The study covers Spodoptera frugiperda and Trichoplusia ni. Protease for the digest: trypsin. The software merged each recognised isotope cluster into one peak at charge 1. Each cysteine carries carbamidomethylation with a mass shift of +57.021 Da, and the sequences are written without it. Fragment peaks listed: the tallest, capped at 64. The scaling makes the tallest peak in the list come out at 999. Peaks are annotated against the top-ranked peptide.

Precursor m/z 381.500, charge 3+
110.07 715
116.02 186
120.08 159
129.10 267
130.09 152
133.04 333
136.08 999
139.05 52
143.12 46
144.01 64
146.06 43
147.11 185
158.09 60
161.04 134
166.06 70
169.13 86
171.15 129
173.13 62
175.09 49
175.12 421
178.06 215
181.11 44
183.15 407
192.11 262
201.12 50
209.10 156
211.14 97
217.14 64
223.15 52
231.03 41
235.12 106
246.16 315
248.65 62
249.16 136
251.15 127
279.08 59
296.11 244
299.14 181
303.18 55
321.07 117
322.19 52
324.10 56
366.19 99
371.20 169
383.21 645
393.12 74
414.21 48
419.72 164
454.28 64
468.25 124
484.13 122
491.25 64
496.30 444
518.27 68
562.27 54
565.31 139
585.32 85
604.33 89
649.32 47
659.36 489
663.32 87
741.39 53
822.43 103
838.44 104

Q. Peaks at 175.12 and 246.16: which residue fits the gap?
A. The difference is 71.04, which corresponds to alanine (A), residue mass 71.04.

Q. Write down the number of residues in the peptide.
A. A total of 8 residues.

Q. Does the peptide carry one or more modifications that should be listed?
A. No, none.

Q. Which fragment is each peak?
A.
ion	m/z
y1 +R	175.12
y2 +A	246.16
y3 +H	383.21
y3 2+	192.11
y4 +I	496.30
y4 2+	248.65
y5 +Y	659.36
y6 +Y	822.43
b2 +CC	321.07
b3 +Y	484.13
y1-NH3	158.09
y3-NH3	366.19
a1	133.04
int HA-CO	181.11
int HA	209.10
int IH-CO	223.15
int IH	251.15
int CY-CO	296.11
int IHA	322.19
int CY	324.10
int YIH	414.21
Imm-H	110.07
Imm-Y	136.08

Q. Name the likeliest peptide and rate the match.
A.
  CCYYIHAR 0.99